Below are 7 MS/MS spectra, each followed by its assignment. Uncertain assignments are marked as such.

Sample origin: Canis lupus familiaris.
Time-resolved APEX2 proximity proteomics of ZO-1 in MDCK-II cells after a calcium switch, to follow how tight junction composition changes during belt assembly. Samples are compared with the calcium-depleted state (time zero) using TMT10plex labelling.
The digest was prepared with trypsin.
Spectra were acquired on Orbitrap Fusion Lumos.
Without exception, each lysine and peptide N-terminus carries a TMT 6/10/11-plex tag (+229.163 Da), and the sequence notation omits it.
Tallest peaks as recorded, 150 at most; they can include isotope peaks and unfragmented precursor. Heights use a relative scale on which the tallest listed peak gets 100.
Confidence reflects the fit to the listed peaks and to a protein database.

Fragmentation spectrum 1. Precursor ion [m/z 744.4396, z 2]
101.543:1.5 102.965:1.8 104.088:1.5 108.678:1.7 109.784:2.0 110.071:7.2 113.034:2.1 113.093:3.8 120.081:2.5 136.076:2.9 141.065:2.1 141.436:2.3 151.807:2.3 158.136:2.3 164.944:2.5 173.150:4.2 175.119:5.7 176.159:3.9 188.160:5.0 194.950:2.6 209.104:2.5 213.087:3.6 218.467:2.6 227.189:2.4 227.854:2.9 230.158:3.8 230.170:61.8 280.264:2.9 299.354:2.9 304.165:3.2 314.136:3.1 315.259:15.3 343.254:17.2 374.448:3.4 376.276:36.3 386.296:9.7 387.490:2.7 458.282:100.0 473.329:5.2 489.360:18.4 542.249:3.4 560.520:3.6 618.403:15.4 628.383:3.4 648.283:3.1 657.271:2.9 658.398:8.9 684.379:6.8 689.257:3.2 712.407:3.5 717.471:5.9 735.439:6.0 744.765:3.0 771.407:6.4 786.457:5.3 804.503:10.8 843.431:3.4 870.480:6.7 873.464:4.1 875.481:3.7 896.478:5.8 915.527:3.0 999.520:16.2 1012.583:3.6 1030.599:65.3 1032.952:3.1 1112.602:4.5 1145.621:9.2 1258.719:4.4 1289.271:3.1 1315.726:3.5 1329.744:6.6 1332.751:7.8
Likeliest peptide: LDPESVELK
Confidence: likely
Other contenders: LDPESVEIK - unlikely
Assignments under the best match: 376.276 = y1; 489.360 = y2; 618.403 = y3; 717.471 = y4; 804.503 = y5; 1030.599 = y7; 1145.621 = y8; 343.254 = b1; 458.282 = b2; 684.379 = b4; 771.407 = b5; 870.480 = b6; 999.520 = b7; 1112.602 = b8; 915.527 = y6-18; 1012.583 = y7-18; 315.259 = a1; 735.439 = precursor-18^2+; 213.087 = DP internal; 314.136 = PES internal; 542.249 = PESVE internal; 230.170 = cleaved tag

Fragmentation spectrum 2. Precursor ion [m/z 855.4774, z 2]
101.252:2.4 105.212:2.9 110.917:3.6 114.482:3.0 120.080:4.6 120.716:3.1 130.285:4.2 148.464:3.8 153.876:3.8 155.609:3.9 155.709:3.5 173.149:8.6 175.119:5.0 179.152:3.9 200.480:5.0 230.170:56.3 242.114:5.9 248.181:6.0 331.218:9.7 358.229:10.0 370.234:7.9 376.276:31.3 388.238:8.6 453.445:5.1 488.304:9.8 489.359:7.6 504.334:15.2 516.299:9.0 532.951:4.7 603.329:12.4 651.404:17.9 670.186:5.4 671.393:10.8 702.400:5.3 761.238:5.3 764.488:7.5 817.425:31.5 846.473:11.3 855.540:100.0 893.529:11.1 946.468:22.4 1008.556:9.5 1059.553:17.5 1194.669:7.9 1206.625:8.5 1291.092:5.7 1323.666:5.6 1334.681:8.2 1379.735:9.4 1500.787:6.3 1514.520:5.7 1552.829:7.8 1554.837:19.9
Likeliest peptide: TGQSVDELFQK
Confidence: confident
Assignments: 376.276 = y1; 504.334 = y2; 651.404 = y3; 764.488 = y4; 893.529 = y5; 1008.556 = y6; 1379.735 = y10; 331.218 = b1; 388.238 = b2; 516.299 = b3; 603.329 = b4; 702.400 = b5; 817.425 = b6; 946.468 = b7; 1059.553 = b8; 1206.625 = b9; 1334.681 = b10; 488.304 = a3; 846.473 = precursor-18^2+; 120.080 = imm. F; 230.170 = cleaved tag

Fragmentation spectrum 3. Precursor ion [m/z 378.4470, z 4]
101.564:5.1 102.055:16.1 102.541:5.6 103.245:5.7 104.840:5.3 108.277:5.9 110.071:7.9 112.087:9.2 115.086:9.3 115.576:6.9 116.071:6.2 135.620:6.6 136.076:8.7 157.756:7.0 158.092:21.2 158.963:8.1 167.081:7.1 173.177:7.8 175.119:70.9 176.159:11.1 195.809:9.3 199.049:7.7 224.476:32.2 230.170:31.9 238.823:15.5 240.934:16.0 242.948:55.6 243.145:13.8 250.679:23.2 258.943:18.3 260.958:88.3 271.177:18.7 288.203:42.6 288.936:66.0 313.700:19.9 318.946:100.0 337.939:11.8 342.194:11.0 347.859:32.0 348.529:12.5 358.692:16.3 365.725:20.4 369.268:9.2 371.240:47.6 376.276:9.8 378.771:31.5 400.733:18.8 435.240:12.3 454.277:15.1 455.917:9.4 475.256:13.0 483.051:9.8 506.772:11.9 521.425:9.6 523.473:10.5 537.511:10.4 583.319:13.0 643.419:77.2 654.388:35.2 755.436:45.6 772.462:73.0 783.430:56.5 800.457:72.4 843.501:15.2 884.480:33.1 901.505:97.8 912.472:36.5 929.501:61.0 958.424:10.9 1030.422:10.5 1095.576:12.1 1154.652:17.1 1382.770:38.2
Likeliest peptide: RREEEM[Oxidation]M[Oxidation]IR
Confidence: confident
Assignments: 175.119 = y1; 288.203 = y2; 435.240 = y3; 224.476 = b3^3+; 800.457 = b4; 400.733 = b4^2+; 929.501 = b5; 158.092 = y1-17; 271.177 = y2-17; 371.240 = y3-64; 654.388 = b3-17; 783.430 = b4-17; 912.472 = b5-17; 643.419 = a3; 772.462 = a4; 901.505 = a5; 102.055 = imm. E; 112.087 = imm. R-17; 230.170 = cleaved tag

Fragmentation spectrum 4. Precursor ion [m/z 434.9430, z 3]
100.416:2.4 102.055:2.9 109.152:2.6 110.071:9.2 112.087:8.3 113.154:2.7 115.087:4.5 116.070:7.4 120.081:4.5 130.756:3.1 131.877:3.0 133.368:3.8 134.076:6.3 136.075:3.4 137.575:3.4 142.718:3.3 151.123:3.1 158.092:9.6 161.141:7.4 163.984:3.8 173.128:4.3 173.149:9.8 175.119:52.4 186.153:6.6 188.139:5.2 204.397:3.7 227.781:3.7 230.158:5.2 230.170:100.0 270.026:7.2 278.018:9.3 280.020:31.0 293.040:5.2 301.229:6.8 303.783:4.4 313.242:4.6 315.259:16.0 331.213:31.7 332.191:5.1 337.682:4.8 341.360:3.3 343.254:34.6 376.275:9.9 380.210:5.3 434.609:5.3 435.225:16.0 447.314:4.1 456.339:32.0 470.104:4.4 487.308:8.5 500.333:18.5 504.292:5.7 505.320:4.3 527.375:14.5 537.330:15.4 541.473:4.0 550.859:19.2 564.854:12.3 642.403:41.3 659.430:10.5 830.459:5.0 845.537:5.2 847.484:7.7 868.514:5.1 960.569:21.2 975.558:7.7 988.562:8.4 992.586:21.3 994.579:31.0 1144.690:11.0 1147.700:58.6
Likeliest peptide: LLADKER
Confidence: confident
Assignments: 175.119 = y1; 331.213 = y3^2+; 847.484 = y5; 960.569 = y6; 343.254 = b1; 456.339 = b2; 527.375 = b3; 642.403 = b4; 500.333 = b5^2+; 564.854 = b6^2+; 158.092 = y1-17; 380.210 = y4-17^2+; 830.459 = y5-17; 315.259 = a1; 102.055 = imm. E; 112.087 = imm. R-17; 230.170 = cleaved tag

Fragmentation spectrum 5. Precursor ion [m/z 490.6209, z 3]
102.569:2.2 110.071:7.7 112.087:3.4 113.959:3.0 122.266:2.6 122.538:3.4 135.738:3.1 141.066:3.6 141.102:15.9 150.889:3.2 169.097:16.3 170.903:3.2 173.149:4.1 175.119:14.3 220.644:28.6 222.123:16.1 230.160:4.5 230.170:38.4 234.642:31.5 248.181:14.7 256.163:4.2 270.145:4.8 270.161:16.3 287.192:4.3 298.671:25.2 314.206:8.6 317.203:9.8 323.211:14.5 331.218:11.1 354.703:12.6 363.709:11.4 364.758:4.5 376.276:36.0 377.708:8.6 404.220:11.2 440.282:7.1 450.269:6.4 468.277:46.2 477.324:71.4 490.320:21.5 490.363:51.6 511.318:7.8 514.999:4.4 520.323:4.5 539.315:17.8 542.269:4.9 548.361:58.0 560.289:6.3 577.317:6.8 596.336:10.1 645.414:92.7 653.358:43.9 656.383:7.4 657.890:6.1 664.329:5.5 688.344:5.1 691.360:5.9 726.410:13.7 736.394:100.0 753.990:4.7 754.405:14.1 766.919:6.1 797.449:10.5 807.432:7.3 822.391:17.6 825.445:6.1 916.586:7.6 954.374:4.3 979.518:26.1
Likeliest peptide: THAGGTAPATK
Confidence: confident
Assignments: 376.276 = y1; 477.324 = y2; 548.361 = y3; 645.414 = y4; 323.211 = y4^2+; 331.218 = b1; 468.277 = b2; 234.642 = b2^2+; 539.315 = b3; 270.161 = b3^2+; 596.336 = b4; 298.671 = b4^2+; 653.358 = b5; 754.405 = b6; 377.708 = b6^2+; 825.445 = b7; 230.160 = y2-18^2+; 314.206 = y4-18^2+; 450.269 = b2-18; 736.394 = b6-18; 807.432 = b7-18; 404.220 = b7-18^2+; 440.282 = a2; 511.318 = a3; 726.410 = a6; 797.449 = a7; 141.102 = AP-28 internal; 169.097 = AP internal; 270.145 = TAP internal; 110.071 = imm. H; 230.170 = cleaved tag

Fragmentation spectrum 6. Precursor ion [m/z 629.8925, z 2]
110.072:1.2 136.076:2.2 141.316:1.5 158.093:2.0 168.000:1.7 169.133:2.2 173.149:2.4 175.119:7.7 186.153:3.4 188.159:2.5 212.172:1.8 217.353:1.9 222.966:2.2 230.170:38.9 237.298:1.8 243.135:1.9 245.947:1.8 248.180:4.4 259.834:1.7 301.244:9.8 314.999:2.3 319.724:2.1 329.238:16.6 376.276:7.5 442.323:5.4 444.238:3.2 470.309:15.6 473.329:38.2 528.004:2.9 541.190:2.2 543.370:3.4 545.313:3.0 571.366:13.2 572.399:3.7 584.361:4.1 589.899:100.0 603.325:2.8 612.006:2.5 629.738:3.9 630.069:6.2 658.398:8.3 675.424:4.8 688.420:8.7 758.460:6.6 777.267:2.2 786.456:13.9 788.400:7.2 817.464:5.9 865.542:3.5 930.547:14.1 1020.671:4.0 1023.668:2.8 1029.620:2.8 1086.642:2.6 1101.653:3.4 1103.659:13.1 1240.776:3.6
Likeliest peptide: VLESQPK
Confidence: confident
Assignments: 376.276 = y1; 473.329 = y2; 688.420 = y4; 817.464 = y5; 930.547 = y6; 329.238 = b1; 442.323 = b2; 571.366 = b3; 658.398 = b4; 786.456 = b5; 584.361 = y3-17; 301.244 = a1; 543.370 = a3; 758.460 = a5; 230.170 = cleaved tag

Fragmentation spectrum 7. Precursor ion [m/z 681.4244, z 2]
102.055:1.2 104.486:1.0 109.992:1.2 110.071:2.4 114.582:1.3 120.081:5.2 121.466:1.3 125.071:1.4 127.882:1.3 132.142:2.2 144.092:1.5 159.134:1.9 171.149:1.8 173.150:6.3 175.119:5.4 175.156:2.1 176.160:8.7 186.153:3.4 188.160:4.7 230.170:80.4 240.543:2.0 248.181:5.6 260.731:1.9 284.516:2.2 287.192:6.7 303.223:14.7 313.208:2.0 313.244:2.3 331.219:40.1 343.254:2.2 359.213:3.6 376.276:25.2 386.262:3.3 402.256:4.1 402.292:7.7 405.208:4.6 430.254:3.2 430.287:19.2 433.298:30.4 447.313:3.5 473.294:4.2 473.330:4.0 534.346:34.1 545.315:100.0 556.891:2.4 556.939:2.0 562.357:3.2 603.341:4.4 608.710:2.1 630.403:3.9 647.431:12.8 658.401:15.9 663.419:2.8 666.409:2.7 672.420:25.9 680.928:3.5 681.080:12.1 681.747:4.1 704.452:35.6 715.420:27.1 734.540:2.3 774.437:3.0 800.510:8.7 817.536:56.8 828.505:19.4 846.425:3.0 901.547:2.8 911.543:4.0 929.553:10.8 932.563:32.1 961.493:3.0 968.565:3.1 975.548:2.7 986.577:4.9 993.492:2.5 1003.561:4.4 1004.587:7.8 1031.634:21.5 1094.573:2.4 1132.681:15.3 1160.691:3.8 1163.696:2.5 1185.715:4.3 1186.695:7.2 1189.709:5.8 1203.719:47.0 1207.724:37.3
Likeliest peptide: TVDLGLTGK
Confidence: confident
Assignments: 376.276 = y1; 433.298 = y2; 534.346 = y3; 647.431 = y4; 704.452 = y5; 817.536 = y6; 932.563 = y7; 1031.634 = y8; 331.219 = b1; 430.287 = b2; 545.315 = b3; 658.401 = b4; 715.420 = b5; 828.505 = b6; 929.553 = b7; 986.577 = b8; 630.403 = y4-17; 800.510 = y6-17; 911.543 = b7-18; 968.565 = b8-18; 303.223 = a1; 402.292 = a2; 672.420 = precursor-18^2+; 230.170 = cleaved tag